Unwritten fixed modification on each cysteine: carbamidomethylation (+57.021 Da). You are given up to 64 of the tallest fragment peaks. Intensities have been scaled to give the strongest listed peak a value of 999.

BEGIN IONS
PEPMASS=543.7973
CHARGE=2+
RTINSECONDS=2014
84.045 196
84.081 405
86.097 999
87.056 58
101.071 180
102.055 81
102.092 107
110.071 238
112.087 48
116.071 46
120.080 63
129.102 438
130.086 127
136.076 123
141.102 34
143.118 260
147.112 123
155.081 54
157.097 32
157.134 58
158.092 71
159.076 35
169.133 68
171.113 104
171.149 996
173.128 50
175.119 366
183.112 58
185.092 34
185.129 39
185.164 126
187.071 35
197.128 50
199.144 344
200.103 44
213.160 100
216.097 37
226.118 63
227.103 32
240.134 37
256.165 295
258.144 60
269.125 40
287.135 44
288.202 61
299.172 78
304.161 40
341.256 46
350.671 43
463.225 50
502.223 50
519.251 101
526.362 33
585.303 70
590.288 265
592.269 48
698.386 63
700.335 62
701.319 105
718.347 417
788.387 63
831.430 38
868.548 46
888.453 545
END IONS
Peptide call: VVGIQANTER, almost certain
Mass error: -2.6 ppm; Matched intensity: 70%; Protein match: Fumarate hydratase, mitochondrial (FH, P07954); Precursor neutral mass: 1085.580 Da
Assigned peaks: 84.05 (immonium E-H2O) | 86.10 (immonium L/I) | 87.06 (immonium N) | 101.07 (immonium Q) | 102.06 (immonium E) | 112.09 (immonium R-NH3) | 129.10 (int(VG-CO)) | 143.12 (int(GI-CO)) | 157.10 (int(VG)) | 158.09 (y1-NH3) | 171.11 (int(GI)) | 171.15 (a2) | 175.12 (y1) | 199.14 (b2) | 200.10 (int(QA)) | 216.10 (int(NT)) | 256.17 (b3) | 287.14 (y2-NH3) | 299.17 (int(GIQ)) | 304.16 (y2) | 350.67 (y6-H2O 2+) | 502.22 (y4-NH3) | 519.25 (y4) | 590.29 (y5) | 700.34 (y6-H2O) | 701.32 (y6-NH3) | 718.35 (y6) | 831.43 (y7) | 888.45 (y8)

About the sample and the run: The sample analysed here came from Homo sapiens. Fragmented using HCD.